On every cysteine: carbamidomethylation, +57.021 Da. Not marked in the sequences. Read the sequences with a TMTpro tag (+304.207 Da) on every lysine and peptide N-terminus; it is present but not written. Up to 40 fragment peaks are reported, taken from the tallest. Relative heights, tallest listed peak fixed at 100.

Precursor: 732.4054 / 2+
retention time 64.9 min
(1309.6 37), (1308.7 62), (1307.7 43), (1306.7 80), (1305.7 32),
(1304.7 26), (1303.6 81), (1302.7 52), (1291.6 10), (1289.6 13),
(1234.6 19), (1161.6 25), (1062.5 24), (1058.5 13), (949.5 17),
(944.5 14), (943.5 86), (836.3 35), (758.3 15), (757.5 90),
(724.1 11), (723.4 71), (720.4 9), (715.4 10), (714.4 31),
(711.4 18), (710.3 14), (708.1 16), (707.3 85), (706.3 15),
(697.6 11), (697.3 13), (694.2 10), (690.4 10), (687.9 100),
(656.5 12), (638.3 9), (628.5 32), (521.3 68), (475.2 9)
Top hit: TDADELLVGAR
Estimated confidence: 99%
PTMs: only the fixed ones
Molecular formula: C56[13C]7H107N15[15N]2O22
Theoretical neutral mass: 1462.7952 Da
Intensity explained: 45%
Bond coverage: 8 of 10
Matched peaks: b2 (521.3), y6 (628.5), b4 (707.3), b4 M+1 (708.1), precursor-H2O 2+ (723.4), y7 (757.5), y7 M+1 (758.3), b5 (836.3), y9 (943.5), y9 M+1 (944.5), b6 (949.5), y10 (1058.5), b7 (1062.5), b8 (1161.6), b10 (1289.6)

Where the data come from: Source organism: Streptomyces formicae. The sample: material: whole-cell biomass; medium: SFM agar; time: 5 days growth. Digest: trypsin. How were the spectra acquired? On Orbitrap Eclipse, using CID. Expect fragment mass errors of up to 0.5 m/z.